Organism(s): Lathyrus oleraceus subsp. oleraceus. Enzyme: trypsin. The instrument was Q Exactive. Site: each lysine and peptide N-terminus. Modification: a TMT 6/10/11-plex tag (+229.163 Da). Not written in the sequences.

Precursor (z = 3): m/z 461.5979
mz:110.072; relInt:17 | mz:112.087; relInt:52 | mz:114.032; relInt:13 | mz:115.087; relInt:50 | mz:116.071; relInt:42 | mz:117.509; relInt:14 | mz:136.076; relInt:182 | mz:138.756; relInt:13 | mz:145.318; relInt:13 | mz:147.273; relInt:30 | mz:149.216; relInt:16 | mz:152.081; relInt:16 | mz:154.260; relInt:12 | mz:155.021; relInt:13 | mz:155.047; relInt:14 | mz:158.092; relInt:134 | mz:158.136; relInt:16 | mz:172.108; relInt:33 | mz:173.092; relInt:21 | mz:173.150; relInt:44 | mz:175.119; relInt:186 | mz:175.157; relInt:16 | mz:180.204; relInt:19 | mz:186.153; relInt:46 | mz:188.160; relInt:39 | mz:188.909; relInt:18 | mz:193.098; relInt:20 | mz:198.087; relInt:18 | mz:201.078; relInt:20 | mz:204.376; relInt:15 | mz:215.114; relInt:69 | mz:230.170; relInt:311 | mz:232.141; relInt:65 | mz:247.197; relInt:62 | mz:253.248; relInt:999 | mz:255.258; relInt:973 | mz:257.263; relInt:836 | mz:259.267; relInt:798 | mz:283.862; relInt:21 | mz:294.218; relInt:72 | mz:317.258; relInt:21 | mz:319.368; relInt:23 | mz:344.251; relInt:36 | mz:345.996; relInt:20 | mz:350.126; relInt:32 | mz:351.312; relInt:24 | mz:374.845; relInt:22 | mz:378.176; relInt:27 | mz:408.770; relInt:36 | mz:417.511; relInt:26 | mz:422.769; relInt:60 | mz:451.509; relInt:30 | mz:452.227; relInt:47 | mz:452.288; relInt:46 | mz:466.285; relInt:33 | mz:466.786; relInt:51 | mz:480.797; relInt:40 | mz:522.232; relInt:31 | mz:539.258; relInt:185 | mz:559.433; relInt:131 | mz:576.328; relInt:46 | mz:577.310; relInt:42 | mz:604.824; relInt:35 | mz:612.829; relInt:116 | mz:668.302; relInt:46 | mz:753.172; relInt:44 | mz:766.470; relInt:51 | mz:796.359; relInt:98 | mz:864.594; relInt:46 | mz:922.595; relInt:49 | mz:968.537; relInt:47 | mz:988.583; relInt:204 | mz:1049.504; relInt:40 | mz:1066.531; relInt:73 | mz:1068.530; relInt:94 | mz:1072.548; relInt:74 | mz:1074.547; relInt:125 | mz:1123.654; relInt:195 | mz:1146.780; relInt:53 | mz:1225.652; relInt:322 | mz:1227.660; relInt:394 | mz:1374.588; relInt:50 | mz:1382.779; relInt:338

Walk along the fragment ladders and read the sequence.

The 3+ precursor at m/z 461.5979 corresponds to a neutral mass of 1381.772 Da.

With water plus a proton (19.018) as the starting point, the y ladder from the C-terminus reads:
y1 175.119: +156.101 = R
y2 232.141: +57.022 = G
y4 452.227: +220.086 = possibly G + Y
y5 539.258: +87.031 = S
y6 668.302: +129.044 = E
y7 796.359: +128.057 = Q
Mass difference, last y ion to MH+: 586.42 = K(+229.16) with the terminal +229.16

That gives KQES{220.086}GR; these steps do not settle the rest.

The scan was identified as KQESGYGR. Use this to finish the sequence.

GY accounts for the 220.086 gap (calc. 220.085).
The peptide's calculated mass is 1381.772 Da.

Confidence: 0.99
What each peak is:
  112.087 imm. R-NH3
  136.076 imm. Y
  158.092 y1-NH3+
  175.119 y1+
  215.114 y2-NH3+
  230.170 intact tag
  232.141 y2+
  294.218 b1++
  378.176 y3-NH3+
  422.769 b3++
  452.227 y4+
  466.285 b4++
  522.232 y5-NH3+
  539.258 y5+
  559.433 a1+
  576.328 b6++
  668.302 y6+
  796.359 y7+
  988.583 b5+
  1382.779 precursor+